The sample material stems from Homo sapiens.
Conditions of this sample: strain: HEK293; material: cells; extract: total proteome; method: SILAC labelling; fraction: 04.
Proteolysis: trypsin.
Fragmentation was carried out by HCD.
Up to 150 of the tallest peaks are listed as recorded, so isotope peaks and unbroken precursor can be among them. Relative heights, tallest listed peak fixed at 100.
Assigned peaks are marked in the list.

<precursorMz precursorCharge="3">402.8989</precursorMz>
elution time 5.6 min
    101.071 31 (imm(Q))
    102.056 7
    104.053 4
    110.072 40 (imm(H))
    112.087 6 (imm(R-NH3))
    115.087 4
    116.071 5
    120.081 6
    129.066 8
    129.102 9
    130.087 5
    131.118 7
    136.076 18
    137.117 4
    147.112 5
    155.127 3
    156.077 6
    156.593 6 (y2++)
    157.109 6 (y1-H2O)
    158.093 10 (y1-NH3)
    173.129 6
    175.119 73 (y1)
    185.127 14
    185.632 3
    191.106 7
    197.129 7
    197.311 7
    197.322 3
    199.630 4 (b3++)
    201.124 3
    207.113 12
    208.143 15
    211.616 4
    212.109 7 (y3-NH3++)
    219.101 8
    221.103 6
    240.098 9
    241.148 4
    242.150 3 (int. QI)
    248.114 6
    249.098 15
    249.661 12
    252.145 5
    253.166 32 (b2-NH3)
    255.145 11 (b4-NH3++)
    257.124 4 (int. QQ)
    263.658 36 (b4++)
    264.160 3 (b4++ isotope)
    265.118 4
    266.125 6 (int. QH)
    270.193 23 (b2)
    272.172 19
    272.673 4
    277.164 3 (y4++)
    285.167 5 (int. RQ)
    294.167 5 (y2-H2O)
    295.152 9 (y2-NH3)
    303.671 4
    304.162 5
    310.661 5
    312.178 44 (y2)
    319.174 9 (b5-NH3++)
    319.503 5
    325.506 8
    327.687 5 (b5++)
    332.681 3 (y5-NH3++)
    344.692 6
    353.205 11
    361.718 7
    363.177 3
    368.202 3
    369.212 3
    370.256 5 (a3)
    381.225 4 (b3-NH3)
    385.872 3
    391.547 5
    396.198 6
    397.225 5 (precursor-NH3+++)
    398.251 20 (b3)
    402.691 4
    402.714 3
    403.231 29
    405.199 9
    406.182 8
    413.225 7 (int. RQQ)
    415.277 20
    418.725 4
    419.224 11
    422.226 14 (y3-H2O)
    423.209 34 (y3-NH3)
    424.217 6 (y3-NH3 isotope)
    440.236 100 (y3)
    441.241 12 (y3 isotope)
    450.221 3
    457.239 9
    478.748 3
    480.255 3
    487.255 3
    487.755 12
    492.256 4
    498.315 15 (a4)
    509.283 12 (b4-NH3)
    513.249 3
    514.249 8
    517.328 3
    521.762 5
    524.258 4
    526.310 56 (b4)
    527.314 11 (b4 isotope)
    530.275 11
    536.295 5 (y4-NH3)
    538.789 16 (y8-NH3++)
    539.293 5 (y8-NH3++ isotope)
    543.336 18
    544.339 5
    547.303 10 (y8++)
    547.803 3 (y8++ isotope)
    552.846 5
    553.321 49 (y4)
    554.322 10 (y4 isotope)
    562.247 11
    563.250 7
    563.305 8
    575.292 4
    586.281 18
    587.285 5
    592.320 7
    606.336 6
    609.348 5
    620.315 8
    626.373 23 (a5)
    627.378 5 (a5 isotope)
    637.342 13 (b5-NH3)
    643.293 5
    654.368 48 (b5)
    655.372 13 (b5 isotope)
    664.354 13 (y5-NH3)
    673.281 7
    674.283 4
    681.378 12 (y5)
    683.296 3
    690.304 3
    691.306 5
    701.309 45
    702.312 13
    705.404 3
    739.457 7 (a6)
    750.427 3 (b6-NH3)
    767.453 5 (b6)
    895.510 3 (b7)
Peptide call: LRQQQIQHR, 0.70 / LRQQQLQHR, 0.30
These differ only by I and L, which have the same mass.